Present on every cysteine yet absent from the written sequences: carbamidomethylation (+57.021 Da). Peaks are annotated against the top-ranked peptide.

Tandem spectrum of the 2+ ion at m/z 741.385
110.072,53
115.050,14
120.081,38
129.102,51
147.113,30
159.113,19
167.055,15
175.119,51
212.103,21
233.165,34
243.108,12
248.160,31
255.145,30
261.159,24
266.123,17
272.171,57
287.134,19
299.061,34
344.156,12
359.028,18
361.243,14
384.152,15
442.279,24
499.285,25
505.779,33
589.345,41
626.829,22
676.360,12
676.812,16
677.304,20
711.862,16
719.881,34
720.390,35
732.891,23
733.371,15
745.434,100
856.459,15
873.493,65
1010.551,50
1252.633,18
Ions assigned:
ion	m/z
y1 +R	175.119
y2 +P	272.171
y4 +GL	442.279
y5 +F	589.345
y7 +GV	745.434
y8 +Q	873.493
y9 +H	1010.551
y9^2	505.779
y12^2 +GGQ	626.829
y13^2 +V	676.360
b3 +(carb)-SVG	287.134
b4 +G	344.156
y2-17	255.145
y8-17	856.459
b2-18	212.103
internal GG	115.050
internal GGQ	243.108
internal QH	266.123
immonium H	110.072
immonium F	120.081
Proposed peptide: (carb)-SVGGQHQGVFGLPR
Assignment confidence: 99%
Could also be: none found
Modifications: carbamylation on the N-terminus
Molecular formula: C64H100N22O19
Monoisotopic mass: 1480.7535 Da
Share of listed intensity explained: 59%
Taxon: Homo sapiens
Precursor neutral mass: 1480.755 Da
Residues whose order the peaks leave open: G8-V9, G11-L12

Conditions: Biological source: Homo sapiens. Experimental condition: material: lung tissue; clinical group: lung squamous cell carcinoma tumor; method: label-free LC-MS/MS, Q Exactive, basic reversed-phase fractionation; fraction: bRPLC fraction 11. The method of fragmentation was HCD.